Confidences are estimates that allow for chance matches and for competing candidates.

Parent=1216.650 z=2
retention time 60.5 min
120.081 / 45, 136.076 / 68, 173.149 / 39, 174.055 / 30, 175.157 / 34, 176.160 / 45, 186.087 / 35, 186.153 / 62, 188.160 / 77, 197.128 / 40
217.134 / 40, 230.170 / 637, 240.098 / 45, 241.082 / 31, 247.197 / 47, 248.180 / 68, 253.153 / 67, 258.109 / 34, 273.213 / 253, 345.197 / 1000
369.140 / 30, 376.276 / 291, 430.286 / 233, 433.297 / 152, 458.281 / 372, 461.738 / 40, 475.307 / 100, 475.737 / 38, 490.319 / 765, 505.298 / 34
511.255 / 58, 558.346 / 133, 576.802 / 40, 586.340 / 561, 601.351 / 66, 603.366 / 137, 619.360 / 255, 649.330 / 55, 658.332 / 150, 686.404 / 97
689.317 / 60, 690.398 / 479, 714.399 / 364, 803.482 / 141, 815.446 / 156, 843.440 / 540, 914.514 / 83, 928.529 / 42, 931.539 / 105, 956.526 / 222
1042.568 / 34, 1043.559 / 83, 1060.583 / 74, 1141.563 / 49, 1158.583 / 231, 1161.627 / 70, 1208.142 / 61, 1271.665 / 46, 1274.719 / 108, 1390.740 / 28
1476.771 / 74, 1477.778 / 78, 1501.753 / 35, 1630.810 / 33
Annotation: cleaved tag at 230.17; int(QE-H2O) at 240.10; int(QE) at 258.11; b1 at 345.20; y1 at 376.28; a2 at 430.29; y2 at 433.30; b2 at 458.28; y3 at 490.32; a3 at 558.35; b3 at 586.34; y4-H2O at 601.35; y4 at 619.36; a4 at 686.40; y5 at 690.40; b4 at 714.40; y6 at 803.48; a5 at 815.45; b5 at 843.44; y7-NH3 at 914.51; a6 at 928.53; y7 at 931.54; b6 at 956.53; y8-H2O at 1042.57; b7 at 1043.56; y8 at 1060.58; b8-NH3 at 1141.56; b8 at 1158.58; y9 at 1161.63; p-NH3²⁺ at 1208.14; b9 at 1271.67; y10 at 1274.72; y12 at 1476.77; y12 iso1 at 1477.78; b11 at 1501.75
Match: [TMT6plex]-N[Deamidated]LQQEISDLTEQIAEGGK[TMT6plex]
Confidence in the match: 99%
Modifications: a TMT 6/10/11-plex tag on the N-terminus, deamidation on N1 and a TMT 6/10/11-plex tag on K18
Matched intensity: 81%
Cleavages seen: 17 of 17
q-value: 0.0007
Measured neutral mass: 2431.285 Da
Residues the ladder does not order: none

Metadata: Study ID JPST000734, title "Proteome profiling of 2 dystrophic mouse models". In terms of species, the sample is from Mus musculus. The sample: strain: C57BL/6 background; material: tibialis anterior muscle; health: mixed: healthy and Duchenne muscular dystrophy models; multiplexed genotypes: wild type, mdx, mdx52 (3 mice each); fraction: IEF fraction 06. For digestion, trypsin was used. The fragmentation method was HCD, and the measurements were made on Q Exactive.